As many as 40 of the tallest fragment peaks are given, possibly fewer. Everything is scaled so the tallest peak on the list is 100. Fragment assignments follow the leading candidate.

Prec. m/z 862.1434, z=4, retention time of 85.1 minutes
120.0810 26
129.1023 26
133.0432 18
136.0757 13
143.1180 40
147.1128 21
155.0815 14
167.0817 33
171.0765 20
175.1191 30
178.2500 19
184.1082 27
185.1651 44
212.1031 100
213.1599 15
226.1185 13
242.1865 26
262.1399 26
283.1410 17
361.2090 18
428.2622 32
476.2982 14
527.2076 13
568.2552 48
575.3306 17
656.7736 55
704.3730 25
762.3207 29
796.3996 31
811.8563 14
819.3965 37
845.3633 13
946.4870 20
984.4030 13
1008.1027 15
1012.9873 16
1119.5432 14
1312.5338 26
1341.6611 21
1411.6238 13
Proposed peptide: none found

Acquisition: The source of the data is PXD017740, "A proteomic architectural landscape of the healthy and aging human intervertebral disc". The sample analysed here came from Homo sapiens. Experimental condition: material: intervertebral disc; extract: 4M guanidine hydrochloride extract, tryptic peptides; fraction: high pH reversed-phase fraction 2. The proteins had been digested by trypsin. Instrument: Orbitrap Fusion Lumos (fragmentation by HCD).